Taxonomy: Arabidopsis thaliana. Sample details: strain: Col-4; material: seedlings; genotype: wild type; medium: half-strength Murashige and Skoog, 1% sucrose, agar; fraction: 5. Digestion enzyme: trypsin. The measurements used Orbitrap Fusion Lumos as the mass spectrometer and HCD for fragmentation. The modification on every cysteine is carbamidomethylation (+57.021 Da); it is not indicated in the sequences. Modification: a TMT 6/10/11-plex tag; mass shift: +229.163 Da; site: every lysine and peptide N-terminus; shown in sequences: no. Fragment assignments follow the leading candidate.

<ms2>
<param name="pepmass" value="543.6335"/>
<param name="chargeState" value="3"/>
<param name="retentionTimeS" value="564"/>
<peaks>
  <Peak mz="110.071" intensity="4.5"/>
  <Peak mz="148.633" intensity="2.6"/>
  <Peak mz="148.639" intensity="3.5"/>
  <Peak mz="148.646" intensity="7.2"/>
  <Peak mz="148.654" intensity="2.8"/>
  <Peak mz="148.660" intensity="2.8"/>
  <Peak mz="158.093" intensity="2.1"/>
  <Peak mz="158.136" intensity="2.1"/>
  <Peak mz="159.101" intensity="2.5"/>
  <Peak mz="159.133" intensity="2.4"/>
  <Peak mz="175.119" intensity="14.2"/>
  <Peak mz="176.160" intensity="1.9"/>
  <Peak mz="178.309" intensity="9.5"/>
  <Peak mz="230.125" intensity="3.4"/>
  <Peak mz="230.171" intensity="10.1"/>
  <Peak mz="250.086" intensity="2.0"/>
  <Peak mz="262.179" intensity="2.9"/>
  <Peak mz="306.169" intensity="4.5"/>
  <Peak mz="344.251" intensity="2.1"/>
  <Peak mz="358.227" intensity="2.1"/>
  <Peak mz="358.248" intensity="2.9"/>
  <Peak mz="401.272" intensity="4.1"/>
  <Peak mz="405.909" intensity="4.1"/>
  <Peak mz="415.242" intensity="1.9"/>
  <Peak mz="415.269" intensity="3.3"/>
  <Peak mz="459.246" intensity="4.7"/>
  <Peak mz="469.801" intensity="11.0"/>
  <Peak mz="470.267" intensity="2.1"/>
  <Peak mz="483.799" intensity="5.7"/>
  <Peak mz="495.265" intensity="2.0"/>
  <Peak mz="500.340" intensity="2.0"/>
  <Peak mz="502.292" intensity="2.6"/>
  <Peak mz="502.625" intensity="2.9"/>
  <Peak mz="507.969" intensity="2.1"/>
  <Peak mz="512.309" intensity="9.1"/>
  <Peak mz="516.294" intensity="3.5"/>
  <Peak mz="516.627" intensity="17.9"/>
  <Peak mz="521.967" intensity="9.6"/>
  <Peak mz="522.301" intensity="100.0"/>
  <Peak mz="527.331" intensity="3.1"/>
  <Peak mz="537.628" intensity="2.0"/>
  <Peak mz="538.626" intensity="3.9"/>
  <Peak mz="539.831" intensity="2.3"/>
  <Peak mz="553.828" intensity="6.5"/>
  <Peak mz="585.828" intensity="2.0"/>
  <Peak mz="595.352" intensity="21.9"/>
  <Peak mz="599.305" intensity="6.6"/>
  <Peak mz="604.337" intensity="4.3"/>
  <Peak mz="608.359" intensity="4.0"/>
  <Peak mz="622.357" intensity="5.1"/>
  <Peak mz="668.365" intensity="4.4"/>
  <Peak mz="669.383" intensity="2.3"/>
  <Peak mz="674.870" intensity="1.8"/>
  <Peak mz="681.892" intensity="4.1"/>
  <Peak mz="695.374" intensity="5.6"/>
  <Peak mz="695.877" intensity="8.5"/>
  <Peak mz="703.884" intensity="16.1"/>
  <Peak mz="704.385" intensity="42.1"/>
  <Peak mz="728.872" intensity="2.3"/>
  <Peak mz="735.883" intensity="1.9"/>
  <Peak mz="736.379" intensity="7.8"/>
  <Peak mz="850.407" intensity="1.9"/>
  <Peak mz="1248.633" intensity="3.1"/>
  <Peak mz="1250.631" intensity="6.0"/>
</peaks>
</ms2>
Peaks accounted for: 175.119: y1 +R, 459.246: y3 +HF, 230.125: y3++, 358.227: b1 +Q, 358.248: b2++ +K, 415.269: b3++ +N, 483.799: b4++ +H, 512.309: b5++ +G, 585.828: b6++ +M[Oxidation], 158.093: y1-NH3, 599.305: y5-CH4SO, 850.407: y7-CH4SO, 522.301: precursor-CH4SO+++, 537.628: precursor-H2O+++, 110.071: Imm-H, 230.171: whole tag
Sequence: QKNHGM[Oxidation]HFR, probable
Modified residues: oxidation on M6; Elemental formula: C65[13C]8H115N21[15N]2O17S; Error: +1.0 ppm; Share of listed intensity explained: 39%; Bonds covered: 7 of 8; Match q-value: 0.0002; Protein: Ribulose bisphosphate carboxylase large chain (rbcL, O03042)